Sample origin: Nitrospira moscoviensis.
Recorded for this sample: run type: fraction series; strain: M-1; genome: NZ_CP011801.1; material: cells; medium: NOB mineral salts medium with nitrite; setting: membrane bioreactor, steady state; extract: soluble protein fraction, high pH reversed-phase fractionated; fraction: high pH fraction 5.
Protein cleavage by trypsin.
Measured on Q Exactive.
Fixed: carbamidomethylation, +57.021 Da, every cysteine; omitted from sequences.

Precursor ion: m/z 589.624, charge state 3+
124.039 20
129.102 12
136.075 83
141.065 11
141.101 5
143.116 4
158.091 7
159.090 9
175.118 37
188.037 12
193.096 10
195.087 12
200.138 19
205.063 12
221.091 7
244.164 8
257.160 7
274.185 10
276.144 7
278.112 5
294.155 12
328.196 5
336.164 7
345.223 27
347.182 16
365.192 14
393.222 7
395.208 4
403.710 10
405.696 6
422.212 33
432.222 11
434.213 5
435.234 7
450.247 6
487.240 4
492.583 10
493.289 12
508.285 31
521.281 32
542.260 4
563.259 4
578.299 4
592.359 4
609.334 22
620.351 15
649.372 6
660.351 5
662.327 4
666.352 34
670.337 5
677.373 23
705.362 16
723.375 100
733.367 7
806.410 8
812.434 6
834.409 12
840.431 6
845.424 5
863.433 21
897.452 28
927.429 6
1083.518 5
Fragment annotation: 136.08 = imm Y, 158.09 = y1-NH3, 175.12 = y1, 193.10 = internal-GY-CO, 195.09 = internal-HG, 200.14 = a2, 205.06 = internal-GM[+15.9949], 221.09 = internal-GY, 257.16 = y2-NH3, 274.19 = y2, 278.11 = internal-GYG, 294.16 = internal-HGV, 328.20 = y3-NH3, 345.22 = y3, 347.18 = b3-H2O, 365.19 = b3, 393.22 = internal-HGVV, 422.21 = b4, 493.29 = a5, 508.29 = y4, 521.28 = b5, 542.26 = b11-H2O++, 609.33 = y5, 620.35 = b6, 649.37 = a7, 660.35 = b7-NH3, 666.35 = y6, 677.37 = b7, 705.36 = y7-H2O, 723.38 = y7, 806.41 = y8-CH4SO, 812.43 = a8, 840.43 = b8, 863.43 = y9-CH4SO, 897.45 = b9, 927.43 = y9, 1083.52 = y11-CH4SO
Potential peptides:
#1 NIHGVVGYGM[+15.9949]GGTYAVR | confident
Chemical formula: C77H119N23O23S
Matched intensity: 78%
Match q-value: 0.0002
Protein's organism: Nitrospira moscoviensis